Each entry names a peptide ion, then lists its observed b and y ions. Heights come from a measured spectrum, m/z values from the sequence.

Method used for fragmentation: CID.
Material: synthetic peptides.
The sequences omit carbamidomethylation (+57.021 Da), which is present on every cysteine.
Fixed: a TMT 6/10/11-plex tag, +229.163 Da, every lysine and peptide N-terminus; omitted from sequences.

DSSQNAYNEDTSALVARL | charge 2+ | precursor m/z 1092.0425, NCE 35
345.197 : 11.00 = b(1)
359.240 : 3.00 = y(3)
432.229 : 5.00 = b(2)
458.309 : 6.00 = y(4)
473.272 : 1.00 = y(9)^2
519.261 : 6.00 = b(3)
571.393 : 4.00 = y(5)
642.430 : 4.00 = y(6)
647.320 : 13.00 = b(4)
729.462 : 7.00 = y(7)
761.363 : 28.00 = b(5)
830.509 : 100.00 = y(8)
832.400 : 37.99 = b(6)
945.536 : 20.00 = y(9)
995.463 : 25.00 = b(7)
1026.495 : 38.99 = b(17)^2
1074.579 : 10.00 = y(10)
1109.506 : 14.00 = b(8)
1188.622 : 23.00 = y(11)
1238.549 : 18.99 = b(9)
1351.685 : 25.00 = y(12)
1353.576 : 77.98 = b(10)
1422.722 : 17.00 = y(13)
1454.623 : 5.00 = b(11)
1536.765 : 14.00 = y(14)
1541.655 : 3.00 = b(12)
1612.692 : 5.00 = b(13)
1664.824 : 3.00 = y(15)
1725.776 : 8.00 = b(14)
1751.856 : 6.00 = y(16)
1824.845 : 5.00 = b(15)
1838.888 : 18.99 = y(17)
1895.882 : 2.00 = b(16)

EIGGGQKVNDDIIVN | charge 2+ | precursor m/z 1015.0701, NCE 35
359.213 : 3.00 = b(1)
472.297 : 3.00 = b(2)
529.318 : 2.00 = b(3)
564.843 : 2.00 = b(7)^2
586.340 : 1.00 = b(4)
614.377 : 9.00 = b(8)^2
643.361 : 1.00 = b(5)
671.398 : 4.00 = b(9)^2
728.912 : 56.01 = b(10)^2
771.420 : 4.00 = b(6)
786.425 : 89.99 = b(11)^2
835.967 : 8.00 = y(14)^2
842.967 : 56.98 = b(12)^2
899.509 : 100.00 = b(13)^2
901.463 : 4.00 = y(8)
949.043 : 93.99 = b(14)^2
1128.678 : 2.00 = b(7)
1227.746 : 6.00 = b(8)
1456.816 : 1.00 = b(10)
1557.843 : 2.00 = y(13)

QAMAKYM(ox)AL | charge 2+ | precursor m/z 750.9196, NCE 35
358.229 : 36.01 = b(1)
429.266 : 25.00 = b(2)
494.804 : 46.00 = b(5)^2
513.238 : 3.00 = y(4)
536.790 : 1.00 = y(7)^2
560.306 : 25.00 = b(3)
576.336 : 75.98 = b(6)^2
631.344 : 20.00 = b(4)
649.854 : 100.00 = b(7)^2
685.372 : 66.02 = b(8)^2
870.496 : 14.00 = y(5)
941.533 : 20.00 = y(6)
988.601 : 11.00 = b(5)
1072.573 : 18.01 = y(7)
1143.610 : 29.00 = y(8)
1151.665 : 6.00 = b(6)

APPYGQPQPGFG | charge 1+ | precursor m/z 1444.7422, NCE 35
602.293 : 3.00 = y(6)
658.376 : 2.00 = b(4)
715.398 : 3.00 = b(5)
843.456 : 22.00 = b(6)
1047.489 : 2.00 = y(10)
1068.568 : 20.00 = b(8)
1144.542 : 100.00 = y(11)
1222.642 : 2.00 = b(10)
1369.710 : 7.00 = b(11)

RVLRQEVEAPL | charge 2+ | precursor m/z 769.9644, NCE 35
229.155 : 5.00 = y(2)
300.192 : 2.00 = y(3)
386.271 : 5.00 = b(1)
441.795 : 4.00 = b(5)^2
485.340 : 2.00 = b(2)
506.317 : 27.00 = b(6)^2
555.851 : 10.00 = b(7)^2
598.424 : 8.00 = b(3)
620.372 : 100.00 = b(8)^2
655.891 : 50.00 = b(9)^2
657.345 : 4.00 = y(6)
704.417 : 18.01 = b(10)^2
754.525 : 6.00 = b(4)
941.505 : 1.00 = y(8)
1054.589 : 3.00 = y(9)
1153.658 : 8.00 = y(10)
1310.774 : 2.00 = b(9)

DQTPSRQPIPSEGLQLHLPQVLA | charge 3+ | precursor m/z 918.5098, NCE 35
345.197 : 3.00 = b(1)
457.748 : 2.00 = b(6)^2
521.778 : 2.00 = b(7)^2
527.319 : 13.00 = y(5)
570.304 : 2.00 = b(8)^2
574.303 : 2.00 = b(3)
626.846 : 8.00 = b(9)^2
640.403 : 3.00 = y(6)
659.380 : 1.00 = y(12)^2
718.888 : 2.00 = b(11)^2
777.462 : 3.00 = y(7)
783.410 : 8.00 = b(12)^2
811.920 : 3.00 = b(13)^2
868.462 : 7.00 = b(14)^2
890.546 : 4.00 = y(8)
932.492 : 23.00 = b(15)^2
989.034 : 36.01 = b(16)^2
1042.548 : 1.00 = b(7)
1057.563 : 75.98 = b(17)^2
1090.613 : 2.00 = y(20)^2
1114.105 : 100.00 = b(18)^2
1141.137 : 1.00 = y(21)^2
1188.710 : 1.00 = y(11)
1205.166 : 1.00 = y(22)^2
1226.661 : 2.00 = b(20)^2
1252.685 : 5.00 = b(9)
1276.195 : 2.00 = b(21)^2
1501.837 : 3.00 = y(14)